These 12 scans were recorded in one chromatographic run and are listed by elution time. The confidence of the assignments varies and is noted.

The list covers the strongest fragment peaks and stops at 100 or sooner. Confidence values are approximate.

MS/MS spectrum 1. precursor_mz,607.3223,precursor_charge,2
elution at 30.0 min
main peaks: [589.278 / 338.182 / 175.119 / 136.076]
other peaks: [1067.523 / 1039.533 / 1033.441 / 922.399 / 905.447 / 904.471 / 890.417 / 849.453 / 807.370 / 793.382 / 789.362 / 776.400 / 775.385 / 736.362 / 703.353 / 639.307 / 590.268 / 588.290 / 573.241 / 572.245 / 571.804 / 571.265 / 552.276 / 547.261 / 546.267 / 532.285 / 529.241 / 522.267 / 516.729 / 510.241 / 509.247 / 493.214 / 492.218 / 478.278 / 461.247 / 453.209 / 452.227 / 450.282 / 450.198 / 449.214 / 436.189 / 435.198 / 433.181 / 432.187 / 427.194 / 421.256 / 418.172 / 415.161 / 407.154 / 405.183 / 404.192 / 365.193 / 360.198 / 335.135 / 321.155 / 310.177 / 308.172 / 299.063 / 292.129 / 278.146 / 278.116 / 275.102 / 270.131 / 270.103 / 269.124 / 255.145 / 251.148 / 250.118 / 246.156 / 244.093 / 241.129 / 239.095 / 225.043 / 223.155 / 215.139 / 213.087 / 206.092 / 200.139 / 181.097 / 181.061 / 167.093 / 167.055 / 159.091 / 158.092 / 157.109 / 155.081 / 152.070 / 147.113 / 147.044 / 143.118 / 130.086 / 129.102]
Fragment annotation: 147.11 -> y1 +K; 310.18 -> y2 +Y; 552.28 -> y5 +GGQ; 639.31 -> y6 +S; 736.36 -> y7 +P; 849.45 -> y8 +L; 522.27 -> y9++ +H[Carbamidomethyl]; 571.80 -> y10++ +V; 365.19 -> b3 +AVH[Carbamidomethyl]; 478.28 -> b4 +L; 360.20 -> b7++ +PSG; 776.40 -> b8 +G; 904.47 -> b9 +Q; 1067.52 -> b10 +Y; 129.10 -> y1-H2O; 130.09 -> y1-NH3; 143.12 -> a2; 450.28 -> a4; 1039.53 -> a10; 136.08 -> Y immonium
Plausible peptides:
- AVH[Carbamidomethyl]LPSGGQYK - 0.90

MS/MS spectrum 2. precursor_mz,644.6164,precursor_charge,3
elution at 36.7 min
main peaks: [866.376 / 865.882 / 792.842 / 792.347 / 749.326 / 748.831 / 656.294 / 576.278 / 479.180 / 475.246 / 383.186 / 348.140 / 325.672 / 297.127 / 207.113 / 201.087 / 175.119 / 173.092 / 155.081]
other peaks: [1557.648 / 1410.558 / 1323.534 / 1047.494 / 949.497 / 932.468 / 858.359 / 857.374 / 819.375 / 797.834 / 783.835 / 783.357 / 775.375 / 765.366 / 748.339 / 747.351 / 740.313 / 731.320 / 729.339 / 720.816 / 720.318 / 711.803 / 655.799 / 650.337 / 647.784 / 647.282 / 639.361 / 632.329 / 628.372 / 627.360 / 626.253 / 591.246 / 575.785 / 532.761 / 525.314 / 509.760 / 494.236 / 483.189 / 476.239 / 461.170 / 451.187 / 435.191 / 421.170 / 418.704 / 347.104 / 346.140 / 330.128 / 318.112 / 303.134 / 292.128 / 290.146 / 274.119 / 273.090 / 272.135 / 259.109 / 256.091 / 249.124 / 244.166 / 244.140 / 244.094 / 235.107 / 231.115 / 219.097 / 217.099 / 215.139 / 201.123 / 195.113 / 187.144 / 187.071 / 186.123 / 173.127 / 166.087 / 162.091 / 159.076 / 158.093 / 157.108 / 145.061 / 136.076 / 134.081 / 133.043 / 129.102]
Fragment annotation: 175.12 -> y1 +R; 290.15 -> y2 +D; 494.24 -> y4 +GF; 650.34 -> y5 +R; 325.67 -> y5++; 765.37 -> y6 +D; 383.19 -> y6++; 418.70 -> y7++ +A; 949.50 -> y8 +L; 475.25 -> y8++; 532.76 -> y9++ +N[Deamidated]; 576.28 -> y10++ +S; 656.29 -> y11++ +C[Carbamidomethyl]; 720.82 -> y12++ +E; 749.33 -> y13++ +G; 792.84 -> y14++ +S; 866.38 -> y15++ +F; 201.09 -> b2 +AE; 435.19 -> b4 +FS; 157.11 -> y1-H2O; 158.09 -> y1-NH3; 272.14 -> y2-H2O; 632.33 -> y5-H2O; 747.35 -> y6-H2O; 748.34 -> y6-NH3; 819.38 -> y7-NH3; 932.47 -> y8-NH3; 1047.49 -> y9-NH3; 647.28 -> y11-H2O++; 647.78 -> y11-NH3++; 711.80 -> y12-H2O++; 740.31 -> y13-H2O++; 783.84 -> y14-H2O++; 857.37 -> y15-H2O++; 173.09 -> a2; 145.06 -> internal-SG; 159.08 -> internal-GE-CO; 187.07 -> internal-GE; 207.11 -> internal-FS-CO; 217.10 -> internal-FS-H2O; 235.11 -> internal-FS; 274.12 -> internal-FSG-H2O; 292.13 -> internal-FSG; 347.10 -> internal-GEC[Carbamidomethyl]; 421.17 -> internal-EFSG; 133.04 -> C(cam) immonium
Plausible peptides:
- AEFSGEC[Carbamidomethyl]SN[Deamidated]LADRGFDR - 0.99

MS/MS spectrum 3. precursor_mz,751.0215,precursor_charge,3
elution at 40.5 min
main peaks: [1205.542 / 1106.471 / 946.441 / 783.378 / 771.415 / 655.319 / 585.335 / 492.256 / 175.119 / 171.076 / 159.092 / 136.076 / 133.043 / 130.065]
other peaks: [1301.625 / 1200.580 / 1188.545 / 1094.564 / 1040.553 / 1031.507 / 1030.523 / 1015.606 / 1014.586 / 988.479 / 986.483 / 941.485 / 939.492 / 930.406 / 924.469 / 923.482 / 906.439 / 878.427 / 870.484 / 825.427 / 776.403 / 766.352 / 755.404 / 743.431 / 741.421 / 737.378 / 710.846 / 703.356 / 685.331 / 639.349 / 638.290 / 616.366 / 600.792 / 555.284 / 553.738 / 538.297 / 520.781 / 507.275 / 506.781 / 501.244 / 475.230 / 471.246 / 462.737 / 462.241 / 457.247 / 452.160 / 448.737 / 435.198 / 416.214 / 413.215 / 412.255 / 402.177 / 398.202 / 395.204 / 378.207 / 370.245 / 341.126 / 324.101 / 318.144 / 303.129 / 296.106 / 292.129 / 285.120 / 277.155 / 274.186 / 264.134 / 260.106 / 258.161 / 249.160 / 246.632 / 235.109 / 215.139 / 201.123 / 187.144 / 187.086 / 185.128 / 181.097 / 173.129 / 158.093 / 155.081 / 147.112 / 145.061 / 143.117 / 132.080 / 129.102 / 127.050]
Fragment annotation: 175.12 -> y1 +R; 395.20 -> y3 +GY; 492.26 -> y4 +P; 246.63 -> y4++; 655.32 -> y5 +Y; 783.38 -> y6 +Q; 946.44 -> y7 +Y; 1106.47 -> y8 +C[Carbamidomethyl]; 553.74 -> y8++; 1205.54 -> y9 +V; 988.48 -> y16++; 145.06 -> b2 +GS; 158.09 -> y1-NH3; 475.23 -> y4-NH3; 638.29 -> y5-NH3; 766.35 -> y6-NH3; 127.05 -> b2-H2O; 155.08 -> internal-PG; 260.11 -> internal-VC[Carbamidomethyl]; 264.13 -> internal-YQ-CO; 292.13 -> internal-YQ; 296.11 -> internal-C[Carbamidomethyl]Y-CO; 318.14 -> internal-YPG; 324.10 -> internal-C[Carbamidomethyl]Y; 370.25 -> internal-KIQ; 402.18 -> internal-SGAW; 452.16 -> internal-C[Carbamidomethyl]YQ; 133.04 -> C(cam) immonium; 136.08 -> Y immonium; 159.09 -> W immonium
Plausible peptides:
- GSMKIQSGAWVC[Carbamidomethyl]YQYPGYR - 0.99

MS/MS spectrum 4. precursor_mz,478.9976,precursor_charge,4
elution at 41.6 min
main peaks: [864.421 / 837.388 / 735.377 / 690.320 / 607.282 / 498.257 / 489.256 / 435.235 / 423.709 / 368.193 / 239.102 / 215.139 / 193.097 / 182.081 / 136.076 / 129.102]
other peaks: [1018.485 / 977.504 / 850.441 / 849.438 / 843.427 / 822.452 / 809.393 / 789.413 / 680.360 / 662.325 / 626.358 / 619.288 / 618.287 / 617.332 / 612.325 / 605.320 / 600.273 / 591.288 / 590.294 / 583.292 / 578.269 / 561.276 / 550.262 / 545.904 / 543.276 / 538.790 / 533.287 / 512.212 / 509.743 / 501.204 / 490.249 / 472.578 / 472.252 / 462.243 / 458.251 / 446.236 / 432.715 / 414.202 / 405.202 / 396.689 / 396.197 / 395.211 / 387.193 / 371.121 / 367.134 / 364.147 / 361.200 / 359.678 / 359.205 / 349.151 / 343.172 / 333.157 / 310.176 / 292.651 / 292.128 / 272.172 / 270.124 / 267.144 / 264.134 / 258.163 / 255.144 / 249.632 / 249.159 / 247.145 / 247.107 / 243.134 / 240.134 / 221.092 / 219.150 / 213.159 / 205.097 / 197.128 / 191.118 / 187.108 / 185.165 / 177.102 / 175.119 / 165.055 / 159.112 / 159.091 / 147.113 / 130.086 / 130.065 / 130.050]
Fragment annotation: 175.12 -> y1 +R; 272.17 -> y2 +P; 435.24 -> y3 +Y; 550.26 -> y4 +D; 607.28 -> y5 +G; 735.38 -> y6 +K; 368.19 -> y6++; 864.42 -> y7 +E; 432.72 -> y7++; 977.50 -> y8 +L; 489.26 -> y8++; 538.79 -> y9++ +V; 612.33 -> y10++ +F; 561.28 -> b5; 690.32 -> b6 +Q[Deamidated]; 837.39 -> b7 +F; 255.14 -> y2-NH3; 359.68 -> y6-NH3++; 423.71 -> y7-H2O++; 191.12 -> a2; 662.33 -> a6; 809.39 -> a7; 343.17 -> internal-RGE; 361.20 -> internal-FRG; 136.08 -> Y immonium
Plausible peptides:
- AFRGEQ[Deamidated]FVLEKGDYPR - 0.99

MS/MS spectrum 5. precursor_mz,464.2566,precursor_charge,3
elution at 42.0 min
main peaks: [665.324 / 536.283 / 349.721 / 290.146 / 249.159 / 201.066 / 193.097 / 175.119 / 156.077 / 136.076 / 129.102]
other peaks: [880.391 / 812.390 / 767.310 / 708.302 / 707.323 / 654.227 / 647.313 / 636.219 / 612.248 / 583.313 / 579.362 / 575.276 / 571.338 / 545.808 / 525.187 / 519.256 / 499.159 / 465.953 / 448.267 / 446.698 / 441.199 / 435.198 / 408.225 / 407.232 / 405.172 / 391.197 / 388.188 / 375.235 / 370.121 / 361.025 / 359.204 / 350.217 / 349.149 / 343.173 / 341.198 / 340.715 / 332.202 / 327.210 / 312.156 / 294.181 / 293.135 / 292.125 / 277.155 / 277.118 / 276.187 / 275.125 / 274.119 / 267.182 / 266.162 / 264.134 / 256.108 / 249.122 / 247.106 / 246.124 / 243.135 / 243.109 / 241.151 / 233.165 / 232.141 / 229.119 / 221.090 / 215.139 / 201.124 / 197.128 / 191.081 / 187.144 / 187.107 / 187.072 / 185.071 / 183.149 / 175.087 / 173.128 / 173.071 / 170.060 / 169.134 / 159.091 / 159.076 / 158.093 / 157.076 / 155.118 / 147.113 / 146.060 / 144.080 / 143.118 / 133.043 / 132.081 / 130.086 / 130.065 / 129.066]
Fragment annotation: 147.11 -> y1 +K; 294.18 -> y2 +F; 408.23 -> y3 +N; 536.28 -> y5 +GA; 665.32 -> y6 +E; 812.39 -> y7 +F; 266.16 -> b2 +HK; 579.36 -> b5 +ISL; 129.10 -> y1-H2O; 130.09 -> y1-NH3; 277.16 -> y2-NH3; 391.20 -> y3-NH3; 519.26 -> y5-NH3; 647.31 -> y6-H2O; 448.27 -> b4-H2O
Plausible peptides:
- HKISLFEGANFK - 0.90

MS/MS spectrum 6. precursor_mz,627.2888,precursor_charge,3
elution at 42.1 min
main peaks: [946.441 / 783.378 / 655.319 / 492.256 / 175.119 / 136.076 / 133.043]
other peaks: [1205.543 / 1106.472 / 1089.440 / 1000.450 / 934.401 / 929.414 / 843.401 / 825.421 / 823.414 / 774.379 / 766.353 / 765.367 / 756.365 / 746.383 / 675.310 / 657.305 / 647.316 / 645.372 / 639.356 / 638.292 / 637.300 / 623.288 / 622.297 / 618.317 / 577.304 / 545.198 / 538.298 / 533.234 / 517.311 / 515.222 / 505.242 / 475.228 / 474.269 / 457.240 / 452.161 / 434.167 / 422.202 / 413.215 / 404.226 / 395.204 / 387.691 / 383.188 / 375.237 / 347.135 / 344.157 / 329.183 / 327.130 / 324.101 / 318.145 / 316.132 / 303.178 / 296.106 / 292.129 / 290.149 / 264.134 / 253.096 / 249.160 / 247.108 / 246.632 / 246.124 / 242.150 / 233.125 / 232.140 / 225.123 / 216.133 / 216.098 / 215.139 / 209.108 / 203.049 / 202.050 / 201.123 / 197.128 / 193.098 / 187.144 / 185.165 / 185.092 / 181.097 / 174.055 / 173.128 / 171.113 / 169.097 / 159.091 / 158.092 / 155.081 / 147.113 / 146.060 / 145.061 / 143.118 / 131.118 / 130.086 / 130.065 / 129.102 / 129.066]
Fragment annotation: 175.12 -> y1 +R; 395.20 -> y3 +GY; 492.26 -> y4 +P; 246.63 -> y4++; 655.32 -> y5 +Y; 783.38 -> y6 +Q; 946.44 -> y7 +Y; 1106.47 -> y8 +C[Carbamidomethyl]; 1205.54 -> y9 +V; 242.15 -> b2 +IQ; 329.18 -> b3 +S; 457.24 -> b5 +GA; 675.31 -> b6 +W[Dioxidation]; 774.38 -> b7 +V; 934.40 -> b8 +C[Carbamidomethyl]; 158.09 -> y1-NH3; 475.23 -> y4-NH3; 638.29 -> y5-NH3; 766.35 -> y6-NH3; 929.41 -> y7-NH3; 1089.44 -> y8-NH3; 225.12 -> b2-NH3; 657.31 -> b6-H2O; 756.37 -> b7-H2O; 647.32 -> a6; 746.38 -> a7; 129.07 -> internal-GA; 145.06 -> internal-SG; 155.08 -> internal-PG; 216.10 -> internal-QS; 264.13 -> internal-YQ-CO; 290.15 -> internal-W[Dioxidation]V-CO; 292.13 -> internal-YQ; 296.11 -> internal-C[Carbamidomethyl]Y-CO; 318.15 -> internal-W[Dioxidation]V; 324.10 -> internal-C[Carbamidomethyl]Y; 344.16 -> internal-QSGA; 347.14 -> internal-GAW[Dioxidation]; 434.17 -> internal-SGAW[Dioxidation]; 452.16 -> internal-C[Carbamidomethyl]YQ; 133.04 -> C(cam) immonium; 136.08 -> Y immonium; 159.09 -> W immonium
Plausible peptides:
- IQSGAW[Dioxidation]VC[Carbamidomethyl]YQYPGYR - 0.90

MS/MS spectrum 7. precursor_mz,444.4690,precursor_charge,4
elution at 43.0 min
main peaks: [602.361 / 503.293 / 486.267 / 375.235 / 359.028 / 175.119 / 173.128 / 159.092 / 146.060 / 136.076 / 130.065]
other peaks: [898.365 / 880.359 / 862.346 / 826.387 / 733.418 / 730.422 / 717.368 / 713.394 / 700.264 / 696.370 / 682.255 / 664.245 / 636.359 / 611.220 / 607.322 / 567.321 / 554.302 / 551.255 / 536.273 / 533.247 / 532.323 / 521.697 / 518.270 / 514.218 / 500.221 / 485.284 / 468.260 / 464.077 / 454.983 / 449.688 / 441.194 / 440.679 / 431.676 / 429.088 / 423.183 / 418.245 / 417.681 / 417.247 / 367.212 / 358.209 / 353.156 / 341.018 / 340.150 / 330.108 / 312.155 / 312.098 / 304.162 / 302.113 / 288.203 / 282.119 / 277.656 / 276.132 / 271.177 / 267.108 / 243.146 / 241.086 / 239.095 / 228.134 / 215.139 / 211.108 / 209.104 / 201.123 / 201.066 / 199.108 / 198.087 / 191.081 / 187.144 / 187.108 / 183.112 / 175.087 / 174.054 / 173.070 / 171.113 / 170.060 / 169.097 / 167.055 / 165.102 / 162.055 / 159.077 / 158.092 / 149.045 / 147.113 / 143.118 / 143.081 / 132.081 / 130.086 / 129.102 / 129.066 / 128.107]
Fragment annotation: 175.12 -> y1 +R; 288.20 -> y2 +I; 375.24 -> y3 +S; 503.29 -> y4 +Q; 602.36 -> y5 +V; 730.42 -> y6 +Q; 700.26 -> b6; 898.37 -> b8 +PT; 449.69 -> b8++; 158.09 -> y1-NH3; 271.18 -> y2-NH3; 358.21 -> y3-NH3; 485.28 -> y4-H2O; 486.27 -> y4-NH3; 243.15 -> y4-H2O++; 713.39 -> y6-NH3; 330.11 -> b2-H2O; 611.22 -> b5-H2O; 682.26 -> b6-H2O; 880.36 -> b8-H2O; 440.68 -> b8-H2O++; 514.22 -> b9-H2O++; 169.10 -> internal-AP; 171.11 -> internal-PT-CO; 173.13 -> internal-SI-CO; 183.11 -> internal-SI-H2O; 199.11 -> internal-PT; 201.12 -> internal-SI; 209.10 -> internal-HA; 228.13 -> internal-QV; 276.13 -> internal-FQ; 282.12 -> internal-GSH; 353.16 -> internal-GSHA; 159.09 -> W immonium
Plausible peptides:
- EW[Dioxidation]GSHAPTFQVQSIR - 0.85

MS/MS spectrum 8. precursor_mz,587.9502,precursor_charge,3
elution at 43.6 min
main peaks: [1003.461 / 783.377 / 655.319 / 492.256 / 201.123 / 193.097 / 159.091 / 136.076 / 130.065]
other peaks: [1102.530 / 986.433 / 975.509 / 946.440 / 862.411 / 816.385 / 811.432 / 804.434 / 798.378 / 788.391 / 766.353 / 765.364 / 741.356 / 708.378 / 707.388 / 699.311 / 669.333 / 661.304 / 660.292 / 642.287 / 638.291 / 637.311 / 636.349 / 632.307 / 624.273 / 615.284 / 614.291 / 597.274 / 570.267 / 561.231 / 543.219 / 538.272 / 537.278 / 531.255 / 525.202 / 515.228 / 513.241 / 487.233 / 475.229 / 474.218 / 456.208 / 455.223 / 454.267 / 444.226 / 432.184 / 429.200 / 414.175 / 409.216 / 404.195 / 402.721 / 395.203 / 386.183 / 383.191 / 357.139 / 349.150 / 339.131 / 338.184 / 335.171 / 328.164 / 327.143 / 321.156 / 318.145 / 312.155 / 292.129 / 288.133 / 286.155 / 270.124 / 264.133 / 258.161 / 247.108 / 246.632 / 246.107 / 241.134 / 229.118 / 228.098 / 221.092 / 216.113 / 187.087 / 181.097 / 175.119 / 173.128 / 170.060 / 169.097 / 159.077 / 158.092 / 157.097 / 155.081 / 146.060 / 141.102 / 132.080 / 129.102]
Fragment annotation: 175.12 -> y1 +R; 338.18 -> y2 +Y; 395.20 -> y3 +G; 492.26 -> y4 +P; 246.63 -> y4++; 655.32 -> y5 +Y; 328.16 -> y5++; 783.38 -> y6 +Q; 946.44 -> y7 +Y; 1003.46 -> y8 +G; 1102.53 -> y9 +V; 229.12 -> b2 +[Acetyl]-VS; 474.22 -> b5 +SGT; 660.29 -> b6 +W; 816.39 -> b8 +VG; 158.09 -> y1-NH3; 321.16 -> y2-NH3; 475.23 -> y4-NH3; 638.29 -> y5-NH3; 766.35 -> y6-NH3; 986.43 -> y8-NH3; 456.21 -> b5-H2O; 642.29 -> b6-H2O; 741.36 -> b7-H2O; 798.38 -> b8-H2O; 201.12 -> a2; 632.31 -> a6; 788.39 -> a8; 129.10 -> internal-VG-CO; 155.08 -> internal-PG; 157.10 -> internal-VG; 159.08 -> internal-GT; 193.10 -> internal-GY-CO; 221.09 -> internal-GY; 228.10 -> internal-SGT-H2O; 246.11 -> internal-SGT; 258.16 -> internal-WV-CO; 264.13 -> internal-YQ-CO; 270.12 -> internal-TW-H2O; 286.16 -> internal-WV; 288.13 -> internal-TW; 292.13 -> internal-YQ; 318.15 -> internal-YPG; 349.15 -> internal-GYQ; 432.18 -> internal-SGTW; 444.23 -> internal-GTWV; 136.08 -> Y immonium; 159.09 -> W immonium
Plausible peptides:
- [Acetyl]-VSSGTWVGYQYPGYR - 0.80

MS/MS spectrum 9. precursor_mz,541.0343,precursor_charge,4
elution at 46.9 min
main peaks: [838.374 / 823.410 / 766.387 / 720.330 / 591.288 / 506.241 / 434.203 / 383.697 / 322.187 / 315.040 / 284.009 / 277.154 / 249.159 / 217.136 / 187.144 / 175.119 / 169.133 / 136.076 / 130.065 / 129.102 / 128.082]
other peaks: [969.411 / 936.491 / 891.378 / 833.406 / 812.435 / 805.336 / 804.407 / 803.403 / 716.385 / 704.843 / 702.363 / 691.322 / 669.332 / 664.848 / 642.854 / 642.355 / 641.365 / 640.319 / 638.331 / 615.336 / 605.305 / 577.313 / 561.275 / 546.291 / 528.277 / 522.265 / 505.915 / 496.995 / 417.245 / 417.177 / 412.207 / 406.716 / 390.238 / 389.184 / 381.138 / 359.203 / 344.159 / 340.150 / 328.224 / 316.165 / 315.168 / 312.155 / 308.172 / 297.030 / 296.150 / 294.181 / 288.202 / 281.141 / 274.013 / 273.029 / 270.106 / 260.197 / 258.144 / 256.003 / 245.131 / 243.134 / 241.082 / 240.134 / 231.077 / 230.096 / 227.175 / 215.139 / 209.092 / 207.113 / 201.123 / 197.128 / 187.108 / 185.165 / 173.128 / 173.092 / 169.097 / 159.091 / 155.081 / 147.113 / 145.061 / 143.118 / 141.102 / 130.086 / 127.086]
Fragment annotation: 147.11 -> y1 +K; 260.20 -> y2 +L; 615.34 -> y5 +PEE; 308.17 -> y5++; 702.36 -> y6 +S; 664.85 -> y11++; 506.24 -> b4; 605.31 -> b5 +V; 720.33 -> b6 +N[Deamidated]; 833.41 -> b7 +L; 129.10 -> y1-H2O; 130.09 -> y1-NH3; 936.49 -> y16-H2O++; 577.31 -> a5
Plausible peptides:
- DRFSVN[Deamidated]LDVKHFSPEELK - 0.65
- DRFSVNLDVKHFSPEELK as its M+1 isotope - 0.10

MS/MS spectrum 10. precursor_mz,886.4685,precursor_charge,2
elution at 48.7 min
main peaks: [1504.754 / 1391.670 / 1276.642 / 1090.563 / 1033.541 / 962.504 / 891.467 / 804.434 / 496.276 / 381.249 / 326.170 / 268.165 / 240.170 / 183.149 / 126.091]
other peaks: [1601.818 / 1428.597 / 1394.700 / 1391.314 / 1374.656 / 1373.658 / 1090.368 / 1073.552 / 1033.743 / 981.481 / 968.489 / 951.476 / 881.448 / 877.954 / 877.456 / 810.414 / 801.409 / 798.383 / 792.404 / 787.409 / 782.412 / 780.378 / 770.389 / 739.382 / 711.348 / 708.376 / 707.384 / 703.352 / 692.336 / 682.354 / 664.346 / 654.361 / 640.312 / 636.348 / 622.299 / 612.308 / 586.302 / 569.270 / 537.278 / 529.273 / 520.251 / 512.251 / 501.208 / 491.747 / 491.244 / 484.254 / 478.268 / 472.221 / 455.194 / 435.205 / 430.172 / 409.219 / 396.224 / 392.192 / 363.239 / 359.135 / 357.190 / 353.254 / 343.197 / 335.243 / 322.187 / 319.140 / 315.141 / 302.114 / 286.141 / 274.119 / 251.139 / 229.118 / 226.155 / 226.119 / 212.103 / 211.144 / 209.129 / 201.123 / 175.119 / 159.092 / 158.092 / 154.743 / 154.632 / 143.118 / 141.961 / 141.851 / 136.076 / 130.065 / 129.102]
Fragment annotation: 175.12 -> y1 +R; 322.19 -> y2 +F; 409.22 -> y3 +S; 537.28 -> y4 +Q; 636.35 -> y5 +V; 707.38 -> y6 +A; 804.43 -> y7 +P; 891.47 -> y8 +S; 962.50 -> y9 +A; 1033.54 -> y10 +A; 1090.56 -> y11 +G; 1276.64 -> y12 +W; 1391.67 -> y13 +D; 1504.75 -> y14 +I; 1601.82 -> y15 +P; 801.41 -> y15++; 268.17 -> b2 +K[Acetyl]P; 381.25 -> b3 +I; 496.28 -> b4 +D; 682.35 -> b5 +W; 739.38 -> b6 +G; 810.41 -> b7 +A; 881.45 -> b8 +A; 968.49 -> b9 +S; 158.09 -> y1-NH3; 392.19 -> y3-NH3; 520.25 -> y4-NH3; 787.41 -> y7-NH3; 1373.66 -> y13-H2O; 251.14 -> b2-NH3; 363.24 -> b3-H2O; 478.27 -> b4-H2O; 664.35 -> b5-H2O; 792.40 -> b7-H2O; 143.12 -> a1; 240.17 -> a2; 353.25 -> a3; 654.36 -> a5; 877.46 -> prec-H2O++; 877.95 -> prec-NH3++; 183.15 -> internal-PI-CO; 201.12 -> internal-ID-CO; 211.14 -> internal-PI; 229.12 -> internal-ID; 274.12 -> internal-DW-CO; 302.11 -> internal-DW; 326.17 -> internal-PID; 359.14 -> internal-DWG; 396.22 -> internal-PAVQ; 430.17 -> internal-DWGA; 472.22 -> internal-IDWG; 512.25 -> internal-PIDW; 569.27 -> internal-PIDWG; 640.31 -> internal-PIDWGA; 126.09 -> K(ac)-NH3 immonium; 159.09 -> W immonium
Plausible peptides:
- K[Acetyl]PIDWGAASPAVQSFR - 0.90

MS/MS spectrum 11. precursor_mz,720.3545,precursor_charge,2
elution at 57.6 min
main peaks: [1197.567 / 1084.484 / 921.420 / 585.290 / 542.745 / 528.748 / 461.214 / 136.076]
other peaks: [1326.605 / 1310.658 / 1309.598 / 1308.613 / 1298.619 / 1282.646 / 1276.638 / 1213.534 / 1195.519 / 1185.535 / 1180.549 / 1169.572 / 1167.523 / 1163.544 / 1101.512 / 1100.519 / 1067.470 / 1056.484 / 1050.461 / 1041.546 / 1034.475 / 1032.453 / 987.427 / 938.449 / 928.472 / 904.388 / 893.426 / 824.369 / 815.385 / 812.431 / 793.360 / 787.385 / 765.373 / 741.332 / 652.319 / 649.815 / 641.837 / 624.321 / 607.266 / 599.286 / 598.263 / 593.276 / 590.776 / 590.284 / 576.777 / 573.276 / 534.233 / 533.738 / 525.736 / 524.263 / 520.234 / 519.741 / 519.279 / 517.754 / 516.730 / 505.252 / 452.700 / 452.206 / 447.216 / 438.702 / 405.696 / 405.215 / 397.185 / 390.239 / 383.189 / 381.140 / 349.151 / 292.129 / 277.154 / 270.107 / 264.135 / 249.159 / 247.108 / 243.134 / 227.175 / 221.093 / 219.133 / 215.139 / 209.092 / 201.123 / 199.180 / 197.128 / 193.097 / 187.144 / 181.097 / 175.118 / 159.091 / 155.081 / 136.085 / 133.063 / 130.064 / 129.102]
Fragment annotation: 175.12 -> y1 +R; 787.39 -> y6; 1084.48 -> y8 +C[Carbamidomethyl]H; 542.75 -> y8++; 1197.57 -> y9 +I; 599.29 -> y9++; 1326.61 -> y10 +E; 243.13 -> b2 +LE; 533.74 -> y8-H2O++; 534.23 -> y8-NH3++; 1180.55 -> y9-NH3; 590.28 -> y9-H2O++; 590.78 -> y9-NH3++; 215.14 -> a2
Plausible peptides:
- LEIC[Carbamidomethyl]HE[Carbamidomethyl]ISEPR - 0.10
- LEIC[Carbamidomethyl]HEISE[Carbamidomethyl]PR - 0.10
- LEIC[Carbamidomethyl]H[Carbamidomethyl]EISEPR - 0.10

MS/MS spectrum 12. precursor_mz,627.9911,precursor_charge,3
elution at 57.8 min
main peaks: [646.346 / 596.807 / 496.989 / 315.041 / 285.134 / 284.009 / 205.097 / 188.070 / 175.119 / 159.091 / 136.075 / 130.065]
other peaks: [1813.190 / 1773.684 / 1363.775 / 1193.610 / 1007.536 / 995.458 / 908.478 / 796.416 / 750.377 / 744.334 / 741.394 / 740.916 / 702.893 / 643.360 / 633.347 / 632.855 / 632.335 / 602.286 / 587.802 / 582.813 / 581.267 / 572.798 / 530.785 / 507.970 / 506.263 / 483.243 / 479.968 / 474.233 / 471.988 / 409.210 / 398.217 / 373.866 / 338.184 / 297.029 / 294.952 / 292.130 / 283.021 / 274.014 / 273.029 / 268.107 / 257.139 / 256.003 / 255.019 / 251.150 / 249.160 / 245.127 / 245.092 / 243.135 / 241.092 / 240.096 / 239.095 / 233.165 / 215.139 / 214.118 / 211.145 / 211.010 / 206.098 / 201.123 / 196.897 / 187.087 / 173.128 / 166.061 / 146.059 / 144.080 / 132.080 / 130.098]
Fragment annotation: 205.10 -> y1 +W; 292.13 -> y2 +S; 285.13 -> b2 +FH; 398.22 -> b3 +L; 741.39 -> b6 +TEI; 483.24 -> b8++ +HS; 596.81 -> b10++ +LN; 646.35 -> b11++ +V; 702.89 -> b12++ +L; 187.09 -> y1-H2O; 474.23 -> b8-H2O++; 530.79 -> b9-H2O++; 587.80 -> b10-H2O++; 257.14 -> a2; 338.18 -> internal-IHS; 159.09 -> W immonium
Plausible peptides:
- FHLTEIHSLNVLEGSW - 0.99

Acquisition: Sample: Homo sapiens. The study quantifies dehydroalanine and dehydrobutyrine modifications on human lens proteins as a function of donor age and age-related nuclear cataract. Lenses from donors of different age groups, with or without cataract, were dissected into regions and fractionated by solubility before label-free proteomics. Cleaved with trypsin. Spectra were acquired by HCD fragmentation; the instrument was Q Exactive.